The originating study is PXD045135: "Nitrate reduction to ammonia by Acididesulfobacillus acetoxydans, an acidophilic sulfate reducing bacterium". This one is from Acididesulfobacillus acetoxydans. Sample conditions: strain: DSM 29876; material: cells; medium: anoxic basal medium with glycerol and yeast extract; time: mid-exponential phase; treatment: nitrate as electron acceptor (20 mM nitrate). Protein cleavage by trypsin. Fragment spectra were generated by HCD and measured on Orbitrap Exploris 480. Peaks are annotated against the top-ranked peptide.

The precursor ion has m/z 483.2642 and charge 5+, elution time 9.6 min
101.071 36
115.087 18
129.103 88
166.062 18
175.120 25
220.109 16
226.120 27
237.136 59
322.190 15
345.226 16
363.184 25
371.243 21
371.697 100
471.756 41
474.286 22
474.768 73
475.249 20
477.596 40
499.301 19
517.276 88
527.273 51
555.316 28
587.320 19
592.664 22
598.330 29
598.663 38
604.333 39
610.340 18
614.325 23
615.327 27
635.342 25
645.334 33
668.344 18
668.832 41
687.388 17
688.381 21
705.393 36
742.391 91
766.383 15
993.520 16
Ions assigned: 175.120 y1 +R, 371.243 y3 +PV, 499.301 y4 +Q, 614.325 y5 +D, 471.756 y8^2 +AEK, 555.316 y14^3, 598.330 y15^3 +E, 237.136 b2 +VH, 615.327 b11^2, 527.273 y9-17^2, 101.071 imm. Q, 598.663 y15^3 isotope
Best hit: VHPGTQEVRPQIQAEKDQPVR
Conf.: 90%
Mods: none
Molecular formula: C103H170N34O33
Calculated mass: 2411.2670 Da
Mass error: +7.3 ppm
Intensity explained: 29%
Bonds covered: 9 of 20
From protein: FtsK gamma domain protein (DEACI_2087, A0A8S0X574)
Location: 287-307
Residues the ladder does not order: V1-H2, P3-Q6, V8-Q11, I12-Q13, A14-K16, P19-V20
Another precursor seems to contribute: KYLQATPQGDVAR, 3+, precursor 482.93. Ions: 345.226 y3, 517.276 y5, 645.334 y6, 705.393 b6, 742.391 y7